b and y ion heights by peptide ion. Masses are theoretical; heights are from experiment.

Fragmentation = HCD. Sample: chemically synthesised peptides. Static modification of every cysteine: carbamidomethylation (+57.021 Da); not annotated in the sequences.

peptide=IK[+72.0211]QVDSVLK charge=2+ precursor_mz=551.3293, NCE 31
-----
147.1128, 895 (y1+)
260.1969, 332 (y2+)
271.1708, 27 (b4++)
314.2074, 719 (b2+)
359.2653, 66 (y3+)
394.7292, 23 (y7++)
442.2660, 136 (b3+)
446.2973, 162 (y4+)
478.2766, 28 (b8++)
494.7873, 369 (y8++)
541.3344, 36 (b4+)
561.3243, 210 (y5+)
656.3614, 24 (b5+)
660.3926, 461 (y6+)
743.3934, 49 (b6+)
788.4512, 1000 (y7+)
842.4618, 35 (b7+)
988.5673, 463 (y8+)
-----

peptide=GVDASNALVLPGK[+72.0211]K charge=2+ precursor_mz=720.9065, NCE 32
-----
147.1128, 512 (y1+)
157.0972, 281 (b2+)
272.1241, 180 (b3+)
343.1612, 301 (b4+)
347.2289, 123 (y2+)
430.1932, 117 (b5+)
501.3031, 1000 (y4+)
544.2361, 122 (b6+)
614.3872, 294 (y5+)
713.4556, 192 (y6+)
728.3574, 34 (b8+)
826.5397, 180 (y7+)
827.4258, 32 (b9+)
897.5768, 73 (y8+)
940.5098, 261 (b10+)
1011.6197, 102 (y9+)
1169.6888, 37 (y11+)
1284.7158, 24 (y12+)
-----

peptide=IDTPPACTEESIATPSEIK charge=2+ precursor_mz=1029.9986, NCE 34
-----
147.1128, 242 (y1+)
229.1183, 357 (b2+)
260.1969, 245 (y2+)
330.1660, 133 (b3+)
427.2187, 205 (b4+)
476.2715, 58 (y4+)
573.3243, 1000 (y5+)
674.3719, 262 (y6+)
745.4091, 215 (y7+)
865.4193, 196 (y16++)
945.5251, 105 (y9+)
1632.7786, 109 (y15+)
-----

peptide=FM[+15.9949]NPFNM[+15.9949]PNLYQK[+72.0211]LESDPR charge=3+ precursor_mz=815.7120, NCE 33
-----
175.1190, 150 (y1+)
272.1717, 1000 (y2+)
295.1111, 92 (b2+)
387.1987, 10 (y3+)
409.1540, 65 (b3+)
474.2307, 33 (y4+)
506.2068, 40 (b4+)
603.2733, 54 (y5+)
653.2752, 16 (b5+)
716.3574, 85 (y6+)
766.3912, 56 (y12++)
767.3181, 15 (b6+)
914.3535, 65 (b7+)
916.4734, 96 (y7+)
1044.5320, 122 (y8+)
1207.5953, 78 (y9+)
1320.6794, 19 (y10+)
1531.7751, 18 (y12+)
-----

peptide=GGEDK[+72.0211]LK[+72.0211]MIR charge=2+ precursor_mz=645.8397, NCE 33
-----
115.0502, 107 (b2+)
175.1190, 502 (y1+)
244.0928, 114 (b3+)
288.2030, 256 (y2+)
359.1198, 72 (b4+)
366.7255, 24 (y5++)
419.2435, 647 (y3+)
466.7835, 70 (y6++)
524.2970, 20 (y7++)
559.2358, 106 (b5+)
619.3596, 1000 (y4+)
672.3199, 57 (b6+)
732.4437, 990 (y5+)
872.4360, 22 (b7+)
932.5598, 356 (y6+)
1003.4765, 10 (b8+)
1047.5867, 506 (y7+)
1176.6293, 45 (y8+)
-----

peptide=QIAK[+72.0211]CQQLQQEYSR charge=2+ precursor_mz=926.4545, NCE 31
-----
175.1190, 500 (y1+)
242.1499, 728 (b2+)
262.1510, 718 (y2+)
313.1870, 937 (b3+)
425.2143, 755 (y3+)
513.3031, 221 (b4+)
554.2569, 479 (y4+)
682.3155, 960 (y5+)
714.3510, 13 (b11++)
810.3741, 1000 (y6+)
923.4581, 874 (y7+)
929.4509, 4 (b7+)
1051.5167, 766 (y8+)
1179.5753, 682 (y9+)
1427.6947, 12 (b11+)
-----

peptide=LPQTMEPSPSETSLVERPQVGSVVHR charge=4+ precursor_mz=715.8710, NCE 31
-----
175.1190, 558 (y1+)
211.1441, 67 (b2+)
299.1770, 29 (y5++)
411.2463, 100 (y3+)
440.2504, 71 (b4+)
441.2512, 9 (y8++)
454.9249, 16 (y12+++)
489.7776, 58 (y9++)
567.8282, 110 (y10++)
571.2908, 87 (b5+)
598.3270, 28 (y16+++)
627.3376, 61 (y17+++)
632.3495, 334 (y11++)
659.6886, 266 (y18+++)
681.8837, 906 (y12++)
700.3334, 651 (b6+)
738.4257, 530 (y13++)
781.9417, 1000 (y14++)
832.4656, 532 (y15++)
841.4271, 14 (y23+++)
881.4952, 12 (y8+)
884.4182, 380 (b8+)
896.9869, 142 (y16++)
940.5029, 217 (y17++)
941.9644, 22 (b17++)
978.5479, 60 (y9+)
989.0292, 138 (y18++)
1054.5200, 78 (b19++)
1145.5929, 10 (y21++)
1197.5457, 40 (b11+)
1298.5933, 6 (b12+)
-----

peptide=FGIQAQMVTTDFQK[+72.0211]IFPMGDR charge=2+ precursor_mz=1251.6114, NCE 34
-----
175.1190, 509 (y1+)
205.0972, 109 (b2+)
318.1812, 188 (b3+)
347.1674, 133 (y3+)
446.2398, 158 (b4+)
478.2079, 54 (y4+)
517.2769, 142 (b5+)
575.2606, 1000 (y5+)
645.3355, 44 (b6+)
722.3290, 773 (y6+)
776.3760, 63 (b7+)
835.4131, 212 (y7+)
875.4444, 80 (b8+)
1035.5292, 148 (y8+)
1163.5878, 90 (y9+)
1310.6561, 339 (y10+)
1425.6831, 117 (y11+)
1526.7308, 192 (y12+)
1627.7784, 285 (y13+)
1726.8469, 163 (y14+)
1857.8873, 66 (y15+)
1985.9459, 55 (y16+)
-----

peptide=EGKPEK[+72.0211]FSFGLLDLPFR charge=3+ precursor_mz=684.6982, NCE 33
-----
175.1190, 286 (y1+)
187.0713, 28 (b2+)
210.1237, 35 (y3++)
315.1663, 48 (b3+)
322.1874, 25 (y2+)
371.1925, 21 (b6++)
412.2191, 35 (b4+)
419.2401, 565 (y3+)
488.2427, 26 (b8++)
532.3242, 1000 (y4+)
647.3511, 945 (y5+)
741.3777, 98 (b6+)
760.4352, 633 (y6+)
873.5193, 168 (y7+)
888.4462, 75 (b7+)
930.5407, 580 (y8+)
975.4782, 85 (b8+)
1077.6091, 162 (y9+)
1122.5466, 44 (b9+)
1164.6411, 104 (y10+)
1179.5681, 154 (b10+)
1292.6521, 75 (b11+)
-----

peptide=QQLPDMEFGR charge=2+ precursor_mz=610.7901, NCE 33
-----
175.1190, 96 (y1+)
232.1404, 29 (y2+)
257.1244, 136 (b2+)
370.2085, 50 (b3+)
379.2088, 119 (y3+)
426.1895, 195 (y7++)
482.7315, 11 (y8++)
508.2514, 61 (y4+)
639.2919, 322 (y5+)
754.3188, 163 (y6+)
851.3716, 1000 (y7+)
964.4557, 278 (y8+)
1092.5143, 15 (y9+)
-----

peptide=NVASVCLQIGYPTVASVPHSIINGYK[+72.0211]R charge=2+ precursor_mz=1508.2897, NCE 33
-----
175.1190, 114 (y1+)
214.1186, 342 (b2+)
285.1557, 271 (b3+)
372.1878, 115 (b4+)
595.3198, 178 (y4+)
709.3628, 239 (y5+)
822.4468, 152 (y6+)
935.5309, 103 (y7+)
1022.5629, 244 (y8+)
1256.6746, 1000 (y10+)
1513.8121, 157 (y13+)
1810.9810, 410 (y16+)
-----

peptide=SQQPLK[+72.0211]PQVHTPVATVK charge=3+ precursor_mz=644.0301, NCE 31
-----
147.1128, 306 (y1+)
216.0979, 591 (b2+)
246.1812, 19 (y2+)
344.1565, 199 (b3+)
347.2289, 89 (y3+)
426.2347, 24 (b7++)
441.2092, 61 (b4+)
490.2640, 55 (b8++)
588.8404, 519 (y11++)
608.3276, 42 (b10++)
614.3872, 222 (y6+)
688.8984, 109 (y12++)
715.4349, 49 (y7+)
792.4307, 199 (b14++)
793.9669, 1000 (y14++)
852.4938, 133 (y8+)
892.4887, 35 (b16++)
951.5622, 38 (y9+)
979.5207, 28 (b8+)
1176.6736, 447 (y11+)
1376.7897, 20 (y12+)
1489.8737, 27 (y13+)
-----

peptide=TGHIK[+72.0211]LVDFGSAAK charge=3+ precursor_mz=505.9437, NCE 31
-----
145.0972, 65 (y3++)
147.1128, 1000 (y1+)
218.1499, 302 (y2+)
290.6581, 145 (y6++)
296.1353, 385 (b3+)
305.1714, 321 (b5++)
409.2194, 267 (b4+)
433.2405, 156 (y5+)
468.7611, 82 (b8++)
570.8060, 79 (b10++)
580.3090, 390 (y6+)
609.3355, 658 (b5+)
695.3359, 583 (y7+)
722.4196, 307 (b6+)
794.4043, 191 (y8+)
821.4880, 94 (b7+)
907.4883, 148 (y9+)
936.5149, 239 (b8+)
-----